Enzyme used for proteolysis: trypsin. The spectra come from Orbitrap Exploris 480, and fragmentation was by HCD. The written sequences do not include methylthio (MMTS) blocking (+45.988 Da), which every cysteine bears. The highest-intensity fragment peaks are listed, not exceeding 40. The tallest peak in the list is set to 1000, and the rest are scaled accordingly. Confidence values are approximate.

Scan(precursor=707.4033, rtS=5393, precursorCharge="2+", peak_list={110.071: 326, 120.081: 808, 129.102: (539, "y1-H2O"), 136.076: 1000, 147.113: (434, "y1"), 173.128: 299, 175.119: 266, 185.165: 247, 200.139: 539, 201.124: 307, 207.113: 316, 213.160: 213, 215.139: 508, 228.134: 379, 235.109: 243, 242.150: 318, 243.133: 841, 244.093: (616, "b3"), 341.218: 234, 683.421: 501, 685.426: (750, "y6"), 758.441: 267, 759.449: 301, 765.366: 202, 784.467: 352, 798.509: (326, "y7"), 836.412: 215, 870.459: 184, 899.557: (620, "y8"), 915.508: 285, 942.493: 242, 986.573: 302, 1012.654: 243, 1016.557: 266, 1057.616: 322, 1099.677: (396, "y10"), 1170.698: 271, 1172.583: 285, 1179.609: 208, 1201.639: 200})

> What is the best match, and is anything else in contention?
1. AGDASLTLPNLTLK - confident, 99%

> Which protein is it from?
Tapasin-related protein (Tapbpl, A6ILT2), residues 264 to 277.

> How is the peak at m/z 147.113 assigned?
The m/z 147.113 peak is y1, meaning the last residue (K), charge 1+.

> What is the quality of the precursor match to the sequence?
The error is +3.2 ppm, given a calculated m/z of 707.4010.